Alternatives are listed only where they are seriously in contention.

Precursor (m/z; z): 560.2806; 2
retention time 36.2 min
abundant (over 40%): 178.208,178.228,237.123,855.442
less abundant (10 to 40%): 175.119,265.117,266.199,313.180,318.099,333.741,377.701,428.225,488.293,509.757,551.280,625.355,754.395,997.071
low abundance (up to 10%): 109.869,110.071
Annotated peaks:
- 175.119: y1 +R
- 488.293: y3 +AK[GG]
- 625.355: y4 +H
- 313.180: y4 2+
- 754.395: y5 +E
- 377.701: y5 2+
- 855.442: y6 +T
- 428.225: y6 2+
- 509.757: y7 2+ +Y
- 265.117: b2 +TY
- 237.123: a2
- 551.280: prec-H2O 2+
- 110.071: imm. H
What it could be:
  TYTEHAK[GG]R (99%)
Calculated monoisotopic mass: 1118.5469 Da; Error: -0.2 ppm; Bonds covered: 6 of 7; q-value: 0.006; Protein match: Histone H4 (H4C1, P62805); Neutral mass: 1118.547 Da; Termini: one end was not made by the enzyme; Residues the ladder does not order: A6-K7

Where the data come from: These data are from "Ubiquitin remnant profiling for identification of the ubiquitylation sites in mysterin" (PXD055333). Taxonomy: Homo sapiens. The proteins were cleaved with trypsin. Spectra were recorded on Orbitrap Fusion Lumos using HCD fragmentation.